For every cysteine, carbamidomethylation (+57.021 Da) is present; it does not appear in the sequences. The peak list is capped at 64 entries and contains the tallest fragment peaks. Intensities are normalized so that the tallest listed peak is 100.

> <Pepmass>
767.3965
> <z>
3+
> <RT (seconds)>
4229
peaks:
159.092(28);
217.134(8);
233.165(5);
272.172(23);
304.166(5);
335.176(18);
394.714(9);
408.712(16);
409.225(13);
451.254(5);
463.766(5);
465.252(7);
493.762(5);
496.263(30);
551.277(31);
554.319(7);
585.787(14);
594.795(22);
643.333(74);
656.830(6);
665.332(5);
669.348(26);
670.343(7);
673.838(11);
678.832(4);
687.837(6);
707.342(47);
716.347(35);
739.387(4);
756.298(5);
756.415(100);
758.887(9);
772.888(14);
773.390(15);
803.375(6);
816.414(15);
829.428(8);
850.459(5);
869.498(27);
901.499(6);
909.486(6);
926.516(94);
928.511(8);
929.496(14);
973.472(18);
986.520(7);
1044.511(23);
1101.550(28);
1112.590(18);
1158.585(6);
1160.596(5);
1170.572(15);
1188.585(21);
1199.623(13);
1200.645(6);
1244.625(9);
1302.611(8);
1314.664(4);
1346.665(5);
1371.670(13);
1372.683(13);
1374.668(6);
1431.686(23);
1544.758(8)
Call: IRFHDFLGDSWGILFSHPR (secure, 99%)
PTMs: none
Calculated mass: 2299.1651 Da
Intensity explained: 84%
Cleavages seen: 14 of 18
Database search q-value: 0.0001
From protein: Peroxiredoxin-6 (Prdx6, O08709)
Species: Mus musculus
Precursor neutral mass: 2299.168 Da
Order not fixed by the main ion series: I1-H4, P18-R19
Fragment matches: 159.092 [immonium W], 272.172 [y2], 335.176 [b5 2+], 408.712 [b6 2+], 409.225 [y3], 463.766 [y8 2+], 465.252 [b7 2+], 493.762 [b8 2+], 496.263 [y4], 551.277 [b9 2+], 554.319 [b4], 585.787 [b10-H2O 2+], 594.795 [b10 2+], 643.333 [y5], 669.348 [b5], 678.832 [b11-H2O 2+], 687.837 [b11 2+], 707.342 [b12-H2O 2+], 716.347 [b12 2+], 739.387 [y6-NH3], 756.415 [y6], 772.888 [b13 2+], 773.390 [b13 2+ isotope], 816.414 [b6], 829.428 [b14 2+], 869.498 [y7], 901.499 [a7], 909.486 [y8-NH3], 926.516 [y8], 929.496 [b7], 986.520 [b8], 1101.550 [b9], 1112.590 [y9], 1170.572 [b10-H2O], 1188.585 [b10], 1199.623 [y10], 1314.664 [y11], 1346.665 [a11], 1371.670 [y12], 1372.683 [y12 isotope], 1374.668 [b11], 1431.686 [b12], 1544.758 [b13]

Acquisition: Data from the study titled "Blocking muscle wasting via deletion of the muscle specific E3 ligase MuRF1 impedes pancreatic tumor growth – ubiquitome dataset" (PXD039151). Sample organism: Mus musculus. Experimental condition: material: tibialis anterior muscle (pooled); extract: diGly (K-ε-GG) ubiquitin remnant peptide enrichment. Proteins were subjected to digestion with trypsin. Spectra were recorded on Orbitrap Fusion Lumos using HCD fragmentation.